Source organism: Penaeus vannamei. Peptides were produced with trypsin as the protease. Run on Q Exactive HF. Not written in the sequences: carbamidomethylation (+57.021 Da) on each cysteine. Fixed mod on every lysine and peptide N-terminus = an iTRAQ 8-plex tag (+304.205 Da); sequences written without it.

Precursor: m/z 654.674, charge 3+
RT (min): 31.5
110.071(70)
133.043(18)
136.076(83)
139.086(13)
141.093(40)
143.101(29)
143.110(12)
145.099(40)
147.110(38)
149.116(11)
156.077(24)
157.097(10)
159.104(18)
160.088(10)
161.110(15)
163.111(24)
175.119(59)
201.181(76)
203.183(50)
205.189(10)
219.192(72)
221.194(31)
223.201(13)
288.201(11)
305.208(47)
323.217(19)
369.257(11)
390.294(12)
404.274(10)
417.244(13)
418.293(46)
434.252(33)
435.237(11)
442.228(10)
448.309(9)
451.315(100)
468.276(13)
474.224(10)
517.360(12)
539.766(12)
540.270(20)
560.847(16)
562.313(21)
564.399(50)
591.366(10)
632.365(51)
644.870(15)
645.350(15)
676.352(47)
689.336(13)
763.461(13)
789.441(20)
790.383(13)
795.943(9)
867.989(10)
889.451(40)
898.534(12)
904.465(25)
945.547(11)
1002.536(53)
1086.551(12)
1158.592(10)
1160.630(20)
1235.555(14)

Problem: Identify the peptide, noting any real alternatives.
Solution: EQNIDCGGGYLK (confidence 99%)

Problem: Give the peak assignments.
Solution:
- 451.315: y1+
- 564.399: y2+
- 434.252: b1+
- 562.313: b2+
- 676.352: b3+
- 789.441: b4+
- 904.465: b5+
- 1235.555: b9+
- 133.043: imm. C(cam)
- 136.076: imm. Y